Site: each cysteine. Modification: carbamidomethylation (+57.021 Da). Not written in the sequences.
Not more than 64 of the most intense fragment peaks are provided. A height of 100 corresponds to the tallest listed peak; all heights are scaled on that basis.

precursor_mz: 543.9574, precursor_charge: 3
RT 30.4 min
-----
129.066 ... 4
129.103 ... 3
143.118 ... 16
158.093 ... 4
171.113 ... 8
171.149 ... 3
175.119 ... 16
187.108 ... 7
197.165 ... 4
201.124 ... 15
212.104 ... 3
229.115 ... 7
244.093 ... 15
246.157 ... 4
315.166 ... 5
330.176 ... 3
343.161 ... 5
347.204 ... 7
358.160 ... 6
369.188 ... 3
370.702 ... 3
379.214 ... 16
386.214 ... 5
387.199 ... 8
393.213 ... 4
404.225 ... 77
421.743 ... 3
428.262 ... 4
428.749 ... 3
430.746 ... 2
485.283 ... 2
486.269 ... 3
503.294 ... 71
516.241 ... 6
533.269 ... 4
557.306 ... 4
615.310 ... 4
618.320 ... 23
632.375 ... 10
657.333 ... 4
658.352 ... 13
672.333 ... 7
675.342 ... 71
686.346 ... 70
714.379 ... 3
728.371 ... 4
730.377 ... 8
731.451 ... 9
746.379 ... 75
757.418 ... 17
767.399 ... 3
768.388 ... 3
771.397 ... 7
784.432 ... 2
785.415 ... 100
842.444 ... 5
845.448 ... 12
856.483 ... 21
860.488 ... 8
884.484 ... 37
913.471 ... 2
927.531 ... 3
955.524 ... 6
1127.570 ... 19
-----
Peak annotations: y1 = 175.119, y2 = 246.157, y3 = 347.204, y4 = 404.225, y5 = 503.294, y6 = 618.320, y7 = 675.342, y8 = 746.379, y9 = 845.448, y14++ = 730.377, b2 = 171.113, b4 = 428.262, b5 = 557.306, b6 = 686.346, b7 = 785.415, b7++ = 393.213, b8 = 884.484, b9 = 955.524, b11 = 1127.570, b15++ = 728.371, y1-NH3 = 158.093, y3-NH3 = 330.176, y4-H2O = 386.214, y4-NH3 = 387.199, y5-H2O = 485.283, y5-NH3 = 486.269, y7-H2O = 657.333, b7-H2O = 767.399, b7-NH3 = 768.388, a2 = 143.118, a6 = 658.352, a7 = 757.418, a8 = 856.483, a9 = 927.531, int AG = 129.066, int AGD = 244.093, int VAGD = 343.161, int EEV = 358.160, int TREE = 516.241
Interpretation: GITREEVVAGDVGTAR
Reliability: very strong, 99%
Elemental formula: C67H116N22O25
Theoretical neutral mass: 1628.8482 Da
Cleavages seen: 13 of 15
Neutral mass: 1628.850 Da
Order not fixed by the main ion series: G1-I2, T3-R4

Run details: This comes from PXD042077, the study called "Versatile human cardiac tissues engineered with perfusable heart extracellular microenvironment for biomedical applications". The specimen is from Sus scrofa domesticus. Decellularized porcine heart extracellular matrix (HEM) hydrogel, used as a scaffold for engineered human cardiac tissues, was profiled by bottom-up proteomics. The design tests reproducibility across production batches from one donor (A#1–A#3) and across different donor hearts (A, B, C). Experimental condition: material: decellularized heart extracellular matrix hydrogel. Proteins were cut into peptides with trypsin. MS instrument: Q Exactive HF | fragmentation: HCD.